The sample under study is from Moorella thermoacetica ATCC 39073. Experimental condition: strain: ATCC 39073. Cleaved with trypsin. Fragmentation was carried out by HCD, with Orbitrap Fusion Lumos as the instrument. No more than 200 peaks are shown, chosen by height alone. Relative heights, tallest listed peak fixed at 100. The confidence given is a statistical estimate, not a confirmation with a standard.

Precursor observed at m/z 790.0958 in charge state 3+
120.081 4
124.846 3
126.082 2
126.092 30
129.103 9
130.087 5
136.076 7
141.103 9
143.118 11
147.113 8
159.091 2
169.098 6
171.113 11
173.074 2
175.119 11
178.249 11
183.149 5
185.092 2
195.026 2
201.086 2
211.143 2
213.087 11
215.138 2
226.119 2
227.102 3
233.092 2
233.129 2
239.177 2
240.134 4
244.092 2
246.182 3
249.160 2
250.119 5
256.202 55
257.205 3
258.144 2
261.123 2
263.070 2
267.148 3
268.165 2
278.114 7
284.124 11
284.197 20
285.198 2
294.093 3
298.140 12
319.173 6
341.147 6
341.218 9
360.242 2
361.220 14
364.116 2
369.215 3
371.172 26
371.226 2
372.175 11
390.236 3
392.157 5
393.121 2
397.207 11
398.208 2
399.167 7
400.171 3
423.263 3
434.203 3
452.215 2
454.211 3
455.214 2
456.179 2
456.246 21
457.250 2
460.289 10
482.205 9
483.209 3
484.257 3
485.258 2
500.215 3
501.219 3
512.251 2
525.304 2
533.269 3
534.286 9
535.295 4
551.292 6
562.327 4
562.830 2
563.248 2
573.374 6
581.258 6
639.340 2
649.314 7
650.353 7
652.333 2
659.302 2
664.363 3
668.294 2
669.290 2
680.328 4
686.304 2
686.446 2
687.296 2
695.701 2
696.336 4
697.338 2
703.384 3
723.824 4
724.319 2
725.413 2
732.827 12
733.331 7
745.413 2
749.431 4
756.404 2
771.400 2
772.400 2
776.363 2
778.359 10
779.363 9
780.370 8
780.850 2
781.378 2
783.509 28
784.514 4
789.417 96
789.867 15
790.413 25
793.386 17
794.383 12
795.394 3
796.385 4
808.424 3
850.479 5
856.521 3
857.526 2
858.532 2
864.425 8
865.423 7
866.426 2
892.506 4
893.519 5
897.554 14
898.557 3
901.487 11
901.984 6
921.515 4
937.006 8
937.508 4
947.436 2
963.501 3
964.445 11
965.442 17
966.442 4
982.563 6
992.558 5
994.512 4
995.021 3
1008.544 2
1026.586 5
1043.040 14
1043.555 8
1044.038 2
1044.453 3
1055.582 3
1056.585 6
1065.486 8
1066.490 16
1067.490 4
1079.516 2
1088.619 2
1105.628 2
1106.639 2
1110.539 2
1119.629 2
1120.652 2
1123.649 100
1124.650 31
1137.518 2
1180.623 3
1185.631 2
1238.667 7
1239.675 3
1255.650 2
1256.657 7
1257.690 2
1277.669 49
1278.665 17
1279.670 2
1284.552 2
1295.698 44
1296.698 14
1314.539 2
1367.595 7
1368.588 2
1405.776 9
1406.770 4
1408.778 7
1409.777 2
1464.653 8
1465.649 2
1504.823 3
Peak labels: 175.119 y1 +R, 551.292 y4 +FQT, 650.353 y5 +V, 749.431 y6 +V, 850.479 y7 +T, 921.515 y8 +A, 992.558 y9 +A, 1180.623 y11 +GM, 1277.669 y12 +P, 639.340 y12(2+), 1405.776 y13 +K, 703.384 y13(2+), 1504.823 y14 +V, 901.487 y17(2+) +PAE, 937.006 y18(2+) +A, 994.512 y19(2+) +D, 1043.040 y20(2+) +P, 695.701 y20(3+), 171.113 b2 +VA, 284.197 b3 +I, 664.363 b7, 963.501 b10 +AEV, 267.148 y4-H2O(2+), 808.424 y15-H2O(2+), 143.118 a2, 256.202 a3, 240.134 int. APA, 284.124 int. PDA, 298.140 int. PAE, 371.226 int. ATVV, 397.207 int. AIPD, 452.215 int. PDAPA, 525.304 int. PAEVK, 581.258 int. PDAPAE, 120.081 imm(F), 257.205 a3+i, 285.198 b3+i, 398.208 int. AIPD+i, 901.984 y17(2+)+i, 937.508 y18(2+)+i, 995.021 y19(2+)+i, 1278.665 y12+i, 1279.670 y12+2i, 1406.770 y13+i
Potential peptides: {"VAIPDAPAEVKPGMAATVVFQTR": "99%"}
Chemical formula: C106H174N28O31S
Precursor mass error: +1.5 ppm
Backbone bonds with an ion: 17 of 22
Measured neutral mass: 2367.266 Da